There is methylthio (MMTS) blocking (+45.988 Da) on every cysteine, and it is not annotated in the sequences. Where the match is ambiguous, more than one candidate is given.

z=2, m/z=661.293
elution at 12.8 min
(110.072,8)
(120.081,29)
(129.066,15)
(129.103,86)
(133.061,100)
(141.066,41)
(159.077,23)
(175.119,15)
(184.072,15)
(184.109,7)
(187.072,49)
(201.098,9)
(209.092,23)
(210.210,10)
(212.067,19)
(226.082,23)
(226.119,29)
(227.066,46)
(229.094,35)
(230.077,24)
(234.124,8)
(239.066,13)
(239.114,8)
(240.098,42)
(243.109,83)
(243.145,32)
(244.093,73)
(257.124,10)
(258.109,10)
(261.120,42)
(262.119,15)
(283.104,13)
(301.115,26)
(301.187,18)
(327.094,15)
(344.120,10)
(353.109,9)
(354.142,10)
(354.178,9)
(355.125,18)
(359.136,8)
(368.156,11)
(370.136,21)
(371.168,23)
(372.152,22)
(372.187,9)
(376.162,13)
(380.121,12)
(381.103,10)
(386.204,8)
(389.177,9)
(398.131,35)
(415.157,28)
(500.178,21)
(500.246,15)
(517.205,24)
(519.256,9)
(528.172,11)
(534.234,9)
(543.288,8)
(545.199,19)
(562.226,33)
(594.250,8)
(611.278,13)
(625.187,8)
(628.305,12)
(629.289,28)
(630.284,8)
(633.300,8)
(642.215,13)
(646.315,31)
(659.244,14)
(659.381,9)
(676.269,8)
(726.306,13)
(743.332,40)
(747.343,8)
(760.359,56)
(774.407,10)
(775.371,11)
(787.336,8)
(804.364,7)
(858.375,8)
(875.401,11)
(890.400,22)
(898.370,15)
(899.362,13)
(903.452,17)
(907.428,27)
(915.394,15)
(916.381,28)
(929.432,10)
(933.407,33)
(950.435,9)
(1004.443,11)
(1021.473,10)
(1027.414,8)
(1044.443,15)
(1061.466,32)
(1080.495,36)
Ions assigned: 120.081: immonium F, 133.061: y1, 159.077: a2, 187.072: b2, 201.098: int(NN-CO), 229.094: int(NN), 230.077: int(DN), 234.124: int(NF-CO), 240.098: int(EQ-H2O), 243.109: y2-H2O, 243.145: int(NK), 244.093: y2-NH3, 257.124: int(QQ), 258.109: int(EQ), 261.120: y2, 262.119: int(NF), 283.104: b3-H2O, 301.115: b3, 344.120: int(DNN), 354.178: int(NKE-H2O), 371.168: y3-H2O, 372.152: y3-NH3, 372.187: int(NKE), 376.162: int(NNF), 386.204: int(KEQ), 389.177: y3, 398.131: b4-NH3, 415.157: b4, 500.246: int(NKEQ), 519.256: int(FNKE), 534.234: a5, 545.199: b5-NH3, 562.226: b5, 628.305: y5-H2O, 629.289: y5-NH3, 646.315: y5, 659.244: b6-NH3, 676.269: b6, 743.332: y6-NH3, 760.359: y6, 787.336: b7-NH3, 804.364: b7, 890.400: y7-NH3, 907.428: y7, 915.394: b8-H2O, 916.381: b8-NH3, 933.407: b8, 1004.443: y8-NH3, 1021.473: y8, 1044.443: b9-NH3, 1061.466: b9
Possible peptides: {"ADNNFNKEQQN": "99%"}
Modifications: none; Calculated monoisotopic mass: 1320.5695 Da; Cleavages seen: 9 of 10; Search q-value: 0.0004; Precursor neutral mass: 1320.571 Da; Termini: one end was not made by the enzyme

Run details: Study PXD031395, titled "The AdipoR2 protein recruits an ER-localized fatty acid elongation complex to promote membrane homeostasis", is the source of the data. Species in the dataset: Caenorhabditis elegans and Homo sapiens. Cleaved with trypsin. The fragments were produced by HCD.